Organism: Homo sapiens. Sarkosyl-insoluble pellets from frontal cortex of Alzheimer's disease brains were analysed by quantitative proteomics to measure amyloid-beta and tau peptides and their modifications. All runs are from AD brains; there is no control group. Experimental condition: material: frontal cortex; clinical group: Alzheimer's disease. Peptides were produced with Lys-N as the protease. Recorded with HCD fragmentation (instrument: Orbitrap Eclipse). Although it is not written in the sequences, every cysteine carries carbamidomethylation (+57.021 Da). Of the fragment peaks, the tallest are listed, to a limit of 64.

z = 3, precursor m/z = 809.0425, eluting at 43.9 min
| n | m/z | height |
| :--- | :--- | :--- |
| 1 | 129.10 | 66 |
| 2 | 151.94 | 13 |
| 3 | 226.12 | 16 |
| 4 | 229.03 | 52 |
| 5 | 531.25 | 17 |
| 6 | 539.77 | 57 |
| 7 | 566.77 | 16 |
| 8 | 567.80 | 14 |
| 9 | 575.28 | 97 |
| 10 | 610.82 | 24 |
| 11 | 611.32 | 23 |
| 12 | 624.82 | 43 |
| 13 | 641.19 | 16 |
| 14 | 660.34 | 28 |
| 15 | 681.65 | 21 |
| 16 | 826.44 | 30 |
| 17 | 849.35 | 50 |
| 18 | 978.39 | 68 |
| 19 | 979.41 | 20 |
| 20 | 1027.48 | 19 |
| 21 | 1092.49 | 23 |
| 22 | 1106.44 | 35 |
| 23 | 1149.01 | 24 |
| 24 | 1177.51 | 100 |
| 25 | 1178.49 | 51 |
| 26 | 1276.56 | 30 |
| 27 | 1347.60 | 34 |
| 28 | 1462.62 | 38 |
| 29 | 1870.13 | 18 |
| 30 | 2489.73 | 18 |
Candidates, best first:
1. KNEAIQAAHDAVAQEGQCRVDD: probable
Chemical formula: C97H157N33O38S; Monoisotopic mass: 2424.1088 Da; Mass error: -1.3 ppm; Intensity explained: 66%; Bond coverage: 10 of 21; Protein match: Ubiquitin carboxyl-terminal hydrolase isozyme L1 (UCHL1, P09936); Residues: 135-156; Species: Homo sapiens; Precursor neutral mass: 2424.106 Da
Assignments: y7 at 849.35; y8 at 978.39; y9 at 1106.44; y10 at 1177.51; y11 at 1276.56; y12 at 1347.60; y13 at 1462.62; y19++ at 1027.48; y21++ at 1149.01; b8 at 826.44; b10++ at 539.77; b11++ at 575.28; b12++ at 624.82; b13++ at 660.34; b2-NH3 at 226.12; b10-NH3++ at 531.25; b11-NH3++ at 566.77